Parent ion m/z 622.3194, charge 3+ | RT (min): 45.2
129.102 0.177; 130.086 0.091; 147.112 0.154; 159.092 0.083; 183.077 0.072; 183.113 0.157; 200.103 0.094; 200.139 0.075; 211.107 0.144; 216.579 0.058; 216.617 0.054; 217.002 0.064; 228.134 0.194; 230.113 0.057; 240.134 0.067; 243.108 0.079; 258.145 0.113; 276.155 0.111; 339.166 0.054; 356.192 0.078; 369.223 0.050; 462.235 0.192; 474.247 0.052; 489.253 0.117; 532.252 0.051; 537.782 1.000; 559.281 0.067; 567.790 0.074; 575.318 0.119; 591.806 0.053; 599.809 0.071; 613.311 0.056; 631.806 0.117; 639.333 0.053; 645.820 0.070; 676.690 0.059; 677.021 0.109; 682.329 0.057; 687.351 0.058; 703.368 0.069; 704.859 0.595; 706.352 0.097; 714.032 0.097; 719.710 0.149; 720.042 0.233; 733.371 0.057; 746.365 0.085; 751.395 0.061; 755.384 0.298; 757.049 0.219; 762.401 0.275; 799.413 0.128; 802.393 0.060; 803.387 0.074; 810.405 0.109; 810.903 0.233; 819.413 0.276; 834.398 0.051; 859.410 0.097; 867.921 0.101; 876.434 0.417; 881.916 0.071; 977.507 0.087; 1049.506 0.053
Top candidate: LNQTPERWHQLWEK (confidence 99%)
Mods: none
Formula: C85H125N25O23
Monoisotopic mass: 1863.9380 Da
Mass error: -0.9 ppm
Share of listed intensity explained: 47%
Source protein: Myotubularin-related protein 13 (Sbf2, E9PXF8)
Species: Mus musculus
Precursor neutral mass: 1863.936 Da
Marked peaks: 129.102 = y1-H2O; 130.086 = y1-NH3; 147.112 = y1; 159.092 = imm W; 200.139 = a2; 211.107 = b2-NH3; 228.134 = b2; 230.113 = internal QT; 243.108 = internal NQ; 258.145 = y2-H2O; 276.155 = y2; 339.166 = b3-NH3; 356.192 = b3; 462.235 = y3; 575.318 = y4; 591.806 = y8++; 645.820 = b10++; 704.859 = y10++; 755.384 = y11++; 810.405 = y12-H2O++; 810.903 = y12-NH3++; 819.413 = y12++; 834.398 = internal PERWHQ; 867.921 = y13-NH3++; 876.434 = y13++

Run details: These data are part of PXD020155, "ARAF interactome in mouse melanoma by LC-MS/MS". The sample was taken from Mus musculus. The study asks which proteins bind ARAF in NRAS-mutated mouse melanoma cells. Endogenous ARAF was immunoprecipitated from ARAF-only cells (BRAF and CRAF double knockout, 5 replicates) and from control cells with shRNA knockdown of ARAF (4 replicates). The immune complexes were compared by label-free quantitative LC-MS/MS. Experimental condition: strain: NRAS-mutated mouse melanoma cells; material: cultured melanoma cells; medium: HAM F-12 with 10% fetal bovine serum; extract: anti-ARAF immunoprecipitation, on-bead tryptic digest. The enzyme used for digestion was trypsin. The fragmentation method was HCD, and the measurements were made on Q Exactive HF-X.